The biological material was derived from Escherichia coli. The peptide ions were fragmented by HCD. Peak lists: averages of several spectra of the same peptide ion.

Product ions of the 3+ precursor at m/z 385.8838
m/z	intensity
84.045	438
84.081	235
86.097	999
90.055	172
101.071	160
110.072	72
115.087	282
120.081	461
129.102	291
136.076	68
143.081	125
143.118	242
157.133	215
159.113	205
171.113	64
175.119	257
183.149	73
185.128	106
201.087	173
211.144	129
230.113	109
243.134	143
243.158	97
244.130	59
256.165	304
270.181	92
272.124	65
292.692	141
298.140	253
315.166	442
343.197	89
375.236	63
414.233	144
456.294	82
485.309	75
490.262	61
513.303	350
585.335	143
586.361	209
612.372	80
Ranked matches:
1. GIKDVVTQPQA, probability 99%
Modified residues: none
Molecular formula: C50H86N14O17
Calculated monoisotopic mass: 1154.6295 Da
Intensity explained: 50%
From protein: Outer membrane protein A (ompA, P0A910)
Protein positions: 336-346
Species: Escherichia coli
Ions assigned: y1 (90.055) | y3 (315.166) | b2 (171.113) | b4 (414.233) | b5 (513.303) | b6 (612.372) | y2-17 (201.087) | y3-17 (298.140) | a2 (143.118) | a5 (485.309) | internal-KDV (343.197) | imm. Q-17 (84.045) | imm. K-17 (84.081) | imm. L/I (86.097) | imm. Q (101.071)